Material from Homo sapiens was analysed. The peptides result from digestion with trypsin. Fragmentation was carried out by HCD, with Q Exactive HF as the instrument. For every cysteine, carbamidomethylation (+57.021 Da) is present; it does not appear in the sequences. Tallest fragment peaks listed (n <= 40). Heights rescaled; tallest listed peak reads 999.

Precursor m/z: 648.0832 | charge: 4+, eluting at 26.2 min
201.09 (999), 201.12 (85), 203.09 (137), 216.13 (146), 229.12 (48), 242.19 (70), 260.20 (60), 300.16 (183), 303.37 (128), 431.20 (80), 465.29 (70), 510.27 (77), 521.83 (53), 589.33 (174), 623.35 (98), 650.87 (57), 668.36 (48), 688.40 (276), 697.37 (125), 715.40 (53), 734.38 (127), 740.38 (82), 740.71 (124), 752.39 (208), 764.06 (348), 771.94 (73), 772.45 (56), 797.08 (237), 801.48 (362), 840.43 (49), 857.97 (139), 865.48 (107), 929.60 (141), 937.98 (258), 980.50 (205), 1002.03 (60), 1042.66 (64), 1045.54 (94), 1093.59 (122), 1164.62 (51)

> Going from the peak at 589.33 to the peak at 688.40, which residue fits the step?
Measured gap 99.07 versus residue mass 99.07: a match to valine (V).

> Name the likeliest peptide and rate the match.
AEVAESKCGDLEEELKIVTNNLK
ID confidence: very high
Lower-ranked matches: n/a

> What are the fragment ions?
201.09 b2 | 201.12 int(VT) | 216.13 int(SK) | 229.12 int(EV) | 242.19 y2-H2O | 260.20 y2 | 300.16 b3 | 465.29 y8^2+ | 521.83 y9^2+ | 589.33 y5 | 650.87 y11^2+ | 668.36 y17^3+ | 688.40 y6 | 697.37 y18^3+ | 715.40 y12^2+ | 740.38 y19^3+ | 740.71 y19^3+ isotope | 764.06 y20^3+ | 771.94 y13^2+ | 797.08 y21^3+ | 801.48 y7 | 857.97 y15^2+ | 937.98 y16^2+ | 1002.03 y17^2+ | 1042.66 y9 | 1045.54 y18^2+

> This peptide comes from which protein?
Tropomyosin beta chain (TPM2, P07951), residues 183 to 205.

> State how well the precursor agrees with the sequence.
A theoretical m/z of 648.0824 puts the error at +1.3 ppm.